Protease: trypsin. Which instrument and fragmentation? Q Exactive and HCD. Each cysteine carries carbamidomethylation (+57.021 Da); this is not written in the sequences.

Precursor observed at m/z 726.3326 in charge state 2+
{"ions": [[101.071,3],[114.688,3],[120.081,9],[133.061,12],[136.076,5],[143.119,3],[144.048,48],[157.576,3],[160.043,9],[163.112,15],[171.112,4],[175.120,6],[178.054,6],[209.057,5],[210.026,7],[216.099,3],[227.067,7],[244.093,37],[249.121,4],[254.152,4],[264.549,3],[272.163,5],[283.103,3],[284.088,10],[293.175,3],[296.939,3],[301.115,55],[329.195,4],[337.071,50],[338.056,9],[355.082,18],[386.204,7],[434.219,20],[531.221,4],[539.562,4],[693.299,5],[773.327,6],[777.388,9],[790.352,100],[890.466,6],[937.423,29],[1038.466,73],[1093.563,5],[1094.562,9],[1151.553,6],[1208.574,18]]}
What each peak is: 175.120 -> y1, 434.219 -> y3, 693.299 -> y6, 790.352 -> y7, 937.423 -> y8, 1038.466 -> y9, 1151.553 -> y10, 1208.574 -> y11, 244.093 -> b2, 301.115 -> b3, 773.327 -> y7-NH3, 227.067 -> b2-NH3, 283.103 -> b3-H2O, 284.088 -> b3-NH3, 216.099 -> a2, 143.119 -> internal-GI-CO, 171.112 -> internal-GI, 249.121 -> internal-TF, 254.152 -> internal-GIT-H2O, 272.163 -> internal-GIT, 101.071 -> Imm-Q, 120.081 -> Imm-F
Putative peptide: DQGITFPSGDMQR [0.99]
Modified residues: none | Elemental formula: C60H94N18O22S | Calculated monoisotopic mass: 1450.6511 Da | Intensity explained: 62% | Backbone bonds with an ion: 8 of 12 | Measured neutral mass: 1450.651 Da | Residues whose order the peaks leave open: D1-Q2, S8-D10, M11-Q12